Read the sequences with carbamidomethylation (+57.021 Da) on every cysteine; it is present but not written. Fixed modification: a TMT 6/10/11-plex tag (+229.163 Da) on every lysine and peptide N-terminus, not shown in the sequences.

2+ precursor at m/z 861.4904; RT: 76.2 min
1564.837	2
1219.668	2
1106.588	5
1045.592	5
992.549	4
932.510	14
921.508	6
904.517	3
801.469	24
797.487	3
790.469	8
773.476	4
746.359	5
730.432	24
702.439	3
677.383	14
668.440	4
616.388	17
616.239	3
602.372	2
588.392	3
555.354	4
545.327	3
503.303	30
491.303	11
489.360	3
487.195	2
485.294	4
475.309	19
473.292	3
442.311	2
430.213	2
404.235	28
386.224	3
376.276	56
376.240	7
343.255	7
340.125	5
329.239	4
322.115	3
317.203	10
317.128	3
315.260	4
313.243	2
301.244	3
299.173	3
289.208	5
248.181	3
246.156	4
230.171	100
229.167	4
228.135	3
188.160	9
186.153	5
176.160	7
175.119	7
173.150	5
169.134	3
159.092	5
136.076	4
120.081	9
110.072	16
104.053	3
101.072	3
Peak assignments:
| m/z | ion |
|---|---|
| 376.276 | y1 |
| 491.303 | y2 |
| 677.383 | y3 |
| 790.469 | y4 |
| 921.508 | y5 |
| 992.549 | y6 |
| 1106.588 | y7 |
| 1219.668 | y8 |
| 317.203 | b1 |
| 404.235 | b2 |
| 503.303 | b3 |
| 616.388 | b4 |
| 730.432 | b5 |
| 801.469 | b6 |
| 932.510 | b7 |
| 1045.592 | b8 |
| 473.292 | y2-H2O |
| 386.224 | b2-H2O |
| 485.294 | b3-H2O |
| 289.208 | a1 |
| 376.240 | a2 |
| 475.309 | a3 |
| 588.392 | a4 |
| 702.439 | a5 |
| 773.476 | a6 |
| 904.517 | a7 |
| 228.135 | IN internal |
| 299.173 | INA internal |
| 317.128 | NAM internal |
| 430.213 | INAM internal |
| 104.053 | imm. M |
| 159.092 | imm. W |
| 230.171 | whole tag |
Rank 1: SSVINAMLWDK
How sure: 0.99
Modified residues: only the fixed ones | Formula: C72[13C]8H130N16[15N]2O21S | Theoretical neutral mass: 1720.9588 Da | Error: +4.3 ppm | Explained intensity: 75% | Protein match: Mitofusin-1 (Mfn1, Q811U4) | Protein positions: 89-99 | Neutral mass: 1720.966 Da | Order taken from the database: none

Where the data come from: The sample was obtained from Mus musculus. Proteomics of mouse muscle with chronic mTORC1 stimulation through muscle-specific Tsc1 deletion, with or without PKB/Akt stimulation, compared with controls. The study tests how mTORC1 drives ubiquitin-proteasome system stimulation and muscle atrophy. The sample: material: skeletal muscle. The digest was prepared with trypsin. Spectra from Q Exactive HF.